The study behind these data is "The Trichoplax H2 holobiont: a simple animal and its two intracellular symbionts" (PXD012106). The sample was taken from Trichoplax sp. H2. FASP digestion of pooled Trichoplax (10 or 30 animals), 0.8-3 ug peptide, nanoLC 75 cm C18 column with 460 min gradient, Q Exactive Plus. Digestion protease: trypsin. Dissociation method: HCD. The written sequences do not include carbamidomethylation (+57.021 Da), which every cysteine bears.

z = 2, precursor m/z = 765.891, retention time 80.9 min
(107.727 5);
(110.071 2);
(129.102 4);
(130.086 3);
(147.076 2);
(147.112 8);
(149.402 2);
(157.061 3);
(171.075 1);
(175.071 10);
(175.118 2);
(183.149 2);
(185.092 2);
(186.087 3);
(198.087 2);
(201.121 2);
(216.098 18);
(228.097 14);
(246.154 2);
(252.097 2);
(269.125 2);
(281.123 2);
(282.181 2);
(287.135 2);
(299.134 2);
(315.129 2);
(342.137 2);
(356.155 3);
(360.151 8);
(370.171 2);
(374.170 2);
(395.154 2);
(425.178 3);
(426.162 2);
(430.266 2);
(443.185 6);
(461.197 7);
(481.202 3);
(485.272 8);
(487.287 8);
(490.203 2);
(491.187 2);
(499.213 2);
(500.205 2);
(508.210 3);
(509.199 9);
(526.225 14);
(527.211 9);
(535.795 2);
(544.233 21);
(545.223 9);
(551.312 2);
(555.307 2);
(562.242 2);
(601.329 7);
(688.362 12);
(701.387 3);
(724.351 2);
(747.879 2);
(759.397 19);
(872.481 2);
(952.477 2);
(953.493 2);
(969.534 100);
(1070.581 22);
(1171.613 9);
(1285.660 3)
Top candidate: SSANTTPIASNGPSVK (confidence 99%)
Modifications: none; Molecular formula: C63H107N19O25; Theoretical neutral mass: 1529.7686 Da; Bonds covered: 12 of 15; Protein match: HTH La-type RNA-binding domain-containing protein (TRIADDRAFT_56647, B3RYR2); Location: 79-94; Neutral mass: 1529.767 Da; Stretches of unproven order: P13-V15
Ion assignments:
| m/z | ion |
|---|---|
| 969.534 | y10 |
| 1070.581 | y11 |
| 544.233 | b6-H2O |
| 759.397 | y8 |
| 216.098 | internal NT |
| 228.097 | b3-H2O |
| 688.362 | y7 |
| 175.071 | b2 |
| 545.223 | b6-NH3 |
| 487.287 | y5 |
| 485.272 | y10++ |
| 360.151 | b4 |
| 147.112 | y1 |
| 461.197 | b5 |
| 601.329 | y6 |
| 443.185 | b5-H2O |
| 129.102 | y1-H2O |
| 130.086 | y1-NH3 |
| 157.061 | b2-H2O |
| 356.155 | internal SNGP |
| 186.087 | internal AN |
| 1285.660 | y13 |
| 269.125 | internal NGP |
| 562.242 | b6 |
| 198.087 | internal NT-H2O |
| 185.092 | internal PS |
| 147.076 | a2 |
| 287.135 | internal ANT |
| 342.137 | b4-H2O |
| 872.481 | y9 |
| 535.795 | y11++ |
| 430.266 | y4 |
| 282.181 | internal PIA |